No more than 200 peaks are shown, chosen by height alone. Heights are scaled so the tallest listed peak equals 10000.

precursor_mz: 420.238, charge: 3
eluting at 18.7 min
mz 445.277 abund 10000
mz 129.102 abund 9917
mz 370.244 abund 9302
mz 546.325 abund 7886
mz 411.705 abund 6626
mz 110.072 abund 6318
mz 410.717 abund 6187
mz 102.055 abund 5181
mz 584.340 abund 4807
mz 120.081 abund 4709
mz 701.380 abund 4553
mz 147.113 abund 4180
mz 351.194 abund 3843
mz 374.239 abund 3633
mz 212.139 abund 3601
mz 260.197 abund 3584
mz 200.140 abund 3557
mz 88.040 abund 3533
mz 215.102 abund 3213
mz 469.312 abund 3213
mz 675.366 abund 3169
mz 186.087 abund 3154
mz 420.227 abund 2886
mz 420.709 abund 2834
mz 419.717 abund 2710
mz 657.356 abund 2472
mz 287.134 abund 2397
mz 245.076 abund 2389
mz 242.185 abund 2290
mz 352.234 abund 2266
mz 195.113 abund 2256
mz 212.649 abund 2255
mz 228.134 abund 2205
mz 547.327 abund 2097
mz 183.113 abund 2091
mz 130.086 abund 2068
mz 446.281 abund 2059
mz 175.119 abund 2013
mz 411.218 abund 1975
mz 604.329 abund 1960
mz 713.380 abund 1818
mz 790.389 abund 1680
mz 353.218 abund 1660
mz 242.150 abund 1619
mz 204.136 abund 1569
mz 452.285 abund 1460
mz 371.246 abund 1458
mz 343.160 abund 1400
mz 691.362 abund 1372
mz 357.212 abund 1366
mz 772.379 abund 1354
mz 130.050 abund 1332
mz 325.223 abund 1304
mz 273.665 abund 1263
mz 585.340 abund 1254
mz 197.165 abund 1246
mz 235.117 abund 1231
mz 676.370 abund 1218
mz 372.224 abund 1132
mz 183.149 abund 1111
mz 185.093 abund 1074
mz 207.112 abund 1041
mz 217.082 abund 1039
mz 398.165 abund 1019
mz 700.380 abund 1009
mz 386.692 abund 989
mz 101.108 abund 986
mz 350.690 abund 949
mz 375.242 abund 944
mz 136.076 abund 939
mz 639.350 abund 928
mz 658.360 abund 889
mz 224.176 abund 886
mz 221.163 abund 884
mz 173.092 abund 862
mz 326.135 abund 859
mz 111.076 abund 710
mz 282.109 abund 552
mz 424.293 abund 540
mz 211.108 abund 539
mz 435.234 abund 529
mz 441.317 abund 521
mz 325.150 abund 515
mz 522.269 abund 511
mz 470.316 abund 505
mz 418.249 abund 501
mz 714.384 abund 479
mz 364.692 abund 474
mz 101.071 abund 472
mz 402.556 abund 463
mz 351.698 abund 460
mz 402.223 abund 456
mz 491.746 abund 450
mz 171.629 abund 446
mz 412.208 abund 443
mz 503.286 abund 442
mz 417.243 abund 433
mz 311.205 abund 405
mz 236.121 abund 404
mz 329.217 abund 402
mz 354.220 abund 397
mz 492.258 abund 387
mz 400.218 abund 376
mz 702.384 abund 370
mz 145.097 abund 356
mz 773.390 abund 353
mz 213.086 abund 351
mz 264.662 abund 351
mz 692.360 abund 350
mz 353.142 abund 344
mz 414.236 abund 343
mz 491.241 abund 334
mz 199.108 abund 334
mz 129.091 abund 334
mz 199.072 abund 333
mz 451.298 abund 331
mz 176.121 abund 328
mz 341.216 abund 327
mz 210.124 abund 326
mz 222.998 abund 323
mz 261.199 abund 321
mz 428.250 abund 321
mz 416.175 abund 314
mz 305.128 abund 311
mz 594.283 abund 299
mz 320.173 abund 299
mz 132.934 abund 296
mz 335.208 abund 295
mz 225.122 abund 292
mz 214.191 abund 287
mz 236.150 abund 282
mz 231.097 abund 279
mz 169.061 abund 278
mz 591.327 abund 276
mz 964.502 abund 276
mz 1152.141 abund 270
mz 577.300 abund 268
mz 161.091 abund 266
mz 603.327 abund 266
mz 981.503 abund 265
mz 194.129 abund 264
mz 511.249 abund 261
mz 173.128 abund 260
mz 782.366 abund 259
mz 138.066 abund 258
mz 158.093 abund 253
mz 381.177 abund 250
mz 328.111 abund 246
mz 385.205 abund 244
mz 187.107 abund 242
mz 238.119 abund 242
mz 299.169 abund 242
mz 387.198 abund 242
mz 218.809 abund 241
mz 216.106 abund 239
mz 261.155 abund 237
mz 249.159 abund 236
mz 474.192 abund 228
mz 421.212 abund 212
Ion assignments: y_1 +K at 147.113 | y_2 +I at 260.197 | y_3 +N at 374.239 | y_4 +A at 445.277 | y_5 +T at 546.325 | y_5^2 at 273.665 | y_6 +E at 675.366 | y_7 +D at 790.389 | b_2 +KI at 242.185 | b_3 +Q at 370.244 | b_4 +V at 469.312 | b_5 +D at 584.340 | b_6 +E at 713.380 | y_1-H2O at 129.102 | y_1-NH3 at 130.086 | y_3-NH3 at 357.212 | y_4-NH3 at 428.250 | y_5-H2O^2 at 264.662 | y_6-H2O at 657.356 | y_7-H2O at 772.379 | y_7-H2O^2 at 386.692 | b_2-H2O at 224.176 | b_3-H2O at 352.234 | b_3-NH3 at 353.218 | b_4-H2O at 451.298 | b_4-NH3 at 452.285 | b_9-H2O at 981.503 | b_9-NH3^2 at 491.746 | a_1 at 101.108 | a_2 at 214.191 | a_4 at 441.317 | parent-H2O^3 at 414.236 | internal TAN at 287.134 | internal ANI at 299.169 | internal IQV at 341.216 | internal QVD at 343.160 | internal TANI at 400.218 | internal ETAN at 416.175 | Imm-D at 88.040 | Imm-Q at 101.071 | Imm-E at 102.055 | y_2 13C at 261.199 | b_3-NH3 13C at 354.220 | b_3 13C at 371.246 | y_3 13C at 375.242 | y_4 13C at 446.281 | b_4 13C at 470.316 | y_5 13C at 547.327 | b_5 13C at 585.340 | y_6-H2O 13C at 658.360 | y_6 13C at 676.370 | b_6 13C at 714.384
Peptide candidates:
1. KIQVDETANIK	0.99
Modified residues: none
Chemical formula: C54H95N15O19
Theoretical neutral mass: 1257.6929 Da
Share of listed intensity explained: 49%
Backbone bonds with an ion: 9 of 10
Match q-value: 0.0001
Protein: Uncharacterized protein (PSYICH_LOCUS1579, A0A9P0CEA1)
Position in protein: 66-76
Organism: Psylliodes chrysocephalus

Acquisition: Sample organism: Psylliodes chrysocephalus. The sample: material: whole body, adult females (pool of 4). The enzyme used for digestion was trypsin. Measured on Q Exactive (HCD).